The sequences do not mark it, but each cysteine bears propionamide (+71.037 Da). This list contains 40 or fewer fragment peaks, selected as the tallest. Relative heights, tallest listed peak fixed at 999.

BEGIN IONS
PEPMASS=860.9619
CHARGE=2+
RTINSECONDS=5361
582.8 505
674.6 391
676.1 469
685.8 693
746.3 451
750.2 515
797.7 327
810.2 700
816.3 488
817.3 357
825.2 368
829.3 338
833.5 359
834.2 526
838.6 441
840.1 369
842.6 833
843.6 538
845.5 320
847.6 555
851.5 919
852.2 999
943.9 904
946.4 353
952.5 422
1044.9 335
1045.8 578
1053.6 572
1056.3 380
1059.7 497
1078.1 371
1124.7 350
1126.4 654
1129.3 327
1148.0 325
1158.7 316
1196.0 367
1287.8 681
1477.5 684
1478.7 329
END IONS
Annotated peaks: {"852.2": "p-H2O++", "685.8": "y6", "1287.8": "y11", "1045.8": "y9", "946.4": "y8", "1158.7": "y10"}
Call: SSSTAELVFNDVKVPK
Confidence: 90%
Close rivals: none
Modifications: none; Molecular formula: C76H125N19O26; Calculated mass: 1719.9043 Da; Mass error: +2.9 ppm; Share of listed intensity explained: 18%; Protein match: Acyl-CoA dehydrogenase (CPZ25_000965, A0A4V1GLI8); Residues: 206-221; Protein's organism: Eubacterium maltosivorans; Stretches of unproven order: S1-A5, F9-N10, D11-K16

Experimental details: Sample organism: Eubacterium maltosivorans. Experimental condition: material: cells; time: late exponential phase. The digesting enzyme was trypsin. Fragmentation by CID; spectra measured on LTQ Orbitrap. Low-resolution MS/MS; allow 0.5 m/z on fragment masses.